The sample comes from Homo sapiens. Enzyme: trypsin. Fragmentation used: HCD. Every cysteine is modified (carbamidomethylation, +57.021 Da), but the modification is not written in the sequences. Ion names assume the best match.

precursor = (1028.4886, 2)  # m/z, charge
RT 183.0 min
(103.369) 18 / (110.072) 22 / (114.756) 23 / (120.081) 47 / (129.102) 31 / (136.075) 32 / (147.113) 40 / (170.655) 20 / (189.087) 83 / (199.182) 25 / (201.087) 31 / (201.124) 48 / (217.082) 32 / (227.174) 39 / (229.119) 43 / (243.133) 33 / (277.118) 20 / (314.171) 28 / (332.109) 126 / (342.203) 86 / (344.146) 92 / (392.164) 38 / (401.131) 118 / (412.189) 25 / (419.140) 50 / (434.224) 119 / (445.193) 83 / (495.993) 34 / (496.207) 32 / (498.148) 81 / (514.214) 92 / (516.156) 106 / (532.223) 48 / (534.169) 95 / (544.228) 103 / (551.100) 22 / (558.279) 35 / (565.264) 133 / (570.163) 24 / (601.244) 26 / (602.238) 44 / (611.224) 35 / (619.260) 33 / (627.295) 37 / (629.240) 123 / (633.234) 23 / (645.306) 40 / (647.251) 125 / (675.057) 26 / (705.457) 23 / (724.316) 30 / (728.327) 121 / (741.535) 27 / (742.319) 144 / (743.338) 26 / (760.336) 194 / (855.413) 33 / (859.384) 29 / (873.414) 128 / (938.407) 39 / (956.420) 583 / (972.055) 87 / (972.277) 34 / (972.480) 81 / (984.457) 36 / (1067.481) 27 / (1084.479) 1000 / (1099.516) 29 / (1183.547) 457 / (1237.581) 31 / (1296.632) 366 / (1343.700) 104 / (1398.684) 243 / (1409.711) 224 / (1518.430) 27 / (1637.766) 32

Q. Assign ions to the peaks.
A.
129.102: y1-18
136.075: imm Y
147.113: y1
189.087: N[Deamidated]T-28 internal
199.182: IL-28 internal
201.124: DI-28 internal
217.082: N[Deamidated]T internal
227.174: IL internal
229.119: DI internal
332.109: N[Deamidated]TD internal
342.203: DIL internal
392.164: PMY internal
401.131: b4-18
419.140: b4
434.224: y4
445.193: N[Deamidated]TDI internal
516.156: b5-18
534.169: b5
565.264: y5
619.260: a6
629.240: b6-18
647.251: b6
728.327: y6
742.319: b7-18
760.336: b7
855.413: b8-18
873.414: b8
938.407: y8-18
956.420: y8
972.480: b9
1084.479: y10
1183.547: y11
1296.632: y12
1409.711: y13

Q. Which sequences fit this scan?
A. DSN[Deamidated]TDILLVGAPMYMGTEK
Reliability: confident, 99%

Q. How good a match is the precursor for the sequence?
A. Theoretical m/z 1028.4843; mass error +4.2 ppm.